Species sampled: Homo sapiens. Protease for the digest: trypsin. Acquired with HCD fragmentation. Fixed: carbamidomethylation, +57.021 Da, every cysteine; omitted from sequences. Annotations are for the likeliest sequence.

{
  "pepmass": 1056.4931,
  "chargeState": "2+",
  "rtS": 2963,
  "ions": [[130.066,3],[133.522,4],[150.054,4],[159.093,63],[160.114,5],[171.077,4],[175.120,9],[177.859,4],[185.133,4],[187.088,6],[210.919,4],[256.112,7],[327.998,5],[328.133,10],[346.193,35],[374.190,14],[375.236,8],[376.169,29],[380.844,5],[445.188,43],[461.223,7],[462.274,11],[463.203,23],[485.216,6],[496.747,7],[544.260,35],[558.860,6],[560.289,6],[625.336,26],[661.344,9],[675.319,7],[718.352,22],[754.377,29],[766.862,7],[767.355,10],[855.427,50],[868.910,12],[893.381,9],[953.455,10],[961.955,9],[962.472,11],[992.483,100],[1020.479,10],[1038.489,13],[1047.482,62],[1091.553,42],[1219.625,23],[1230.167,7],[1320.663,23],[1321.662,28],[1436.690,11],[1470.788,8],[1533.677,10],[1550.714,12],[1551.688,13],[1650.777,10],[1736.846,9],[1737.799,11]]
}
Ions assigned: 175.120 y1 +R, 375.236 y3 +SL, 462.274 y4 +S, 625.336 y5 +Y, 754.377 y6 +E, 855.427 y7 +T, 992.483 y8 +H, 496.747 y8 2+, 1091.553 y9 +V, 1219.625 y10 +Q, 1320.663 y11 +T, 718.352 y12 2+ +D, 1550.714 y13 +D, 1736.846 y15 +SV, 868.910 y15 2+, 961.955 y16 2+ +W, 376.169 b2 +(+42.01)-FW, 463.203 b3 +S, 893.381 b7, 1533.677 y13-NH3, 766.862 y13-H2O 2+, 767.355 y13-NH3 2+, 953.455 y16-NH3 2+, 445.188 b3-H2O, 544.260 b4-H2O, 1047.482 parent-H2O 2+, 159.093 W immonium, 1321.662 y11 M+1
Best match: (+42.01)-FWSVDDTQVHTEYSSLR - high
Modifications: acetylation on the N-terminus
Chemical formula: C94H134N24O32
Monoisotopic mass: 2110.9596 Da
Mass error: +5.7 ppm
Explained intensity: 74%
Source protein: 4-hydroxyphenylpyruvate dioxygenase (HPD, P32754)
Location: 209-225
Organism: Homo sapiens
Neutral mass: 2110.972 Da